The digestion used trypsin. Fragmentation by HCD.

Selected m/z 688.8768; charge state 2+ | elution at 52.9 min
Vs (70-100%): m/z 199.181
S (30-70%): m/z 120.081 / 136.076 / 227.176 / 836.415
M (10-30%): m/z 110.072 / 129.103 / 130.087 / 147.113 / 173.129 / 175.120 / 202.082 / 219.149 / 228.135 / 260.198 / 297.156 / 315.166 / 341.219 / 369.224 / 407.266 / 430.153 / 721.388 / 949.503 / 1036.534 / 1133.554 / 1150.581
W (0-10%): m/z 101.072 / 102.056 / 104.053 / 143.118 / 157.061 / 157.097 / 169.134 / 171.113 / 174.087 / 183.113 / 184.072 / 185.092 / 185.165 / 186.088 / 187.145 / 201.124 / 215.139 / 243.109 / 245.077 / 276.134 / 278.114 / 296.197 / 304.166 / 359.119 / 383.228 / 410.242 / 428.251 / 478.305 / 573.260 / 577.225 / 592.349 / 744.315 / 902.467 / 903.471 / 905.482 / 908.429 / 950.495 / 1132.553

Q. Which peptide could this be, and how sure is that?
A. LLNSIDENAFLK
Probability correct: 99%

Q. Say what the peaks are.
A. a2 = 199.181, Imm-F = 120.081, b2 = 227.176, y7 = 836.415, y10 = 1150.581, y1 = 147.113, y1-H2O = 129.103, y9 = 1036.534, int(NS) = 202.082, y1-NH3 = 130.087, y3 = 407.266, y8 = 949.503, y6 = 721.388, int(LN) = 228.135, int(SI-CO) = 173.129, y2 = 260.198, y10-NH3 = 1133.554, int(LNS-H2O) = 297.156, int(LNS) = 315.166, b3 = 341.219, y4 = 478.305, b4-H2O = 410.242, int(DEN) = 359.119, int(NS-CO) = 174.087, y5 = 592.349, int(SI) = 201.124, int(SI-H2O) = 183.113, Imm-E = 102.056, int(NS-H2O) = 184.072, b4 = 428.251, int(DE) = 245.077, int(NA) = 186.088

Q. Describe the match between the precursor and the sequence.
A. Calculation gives m/z 688.8746, hence an error of +3.1 ppm.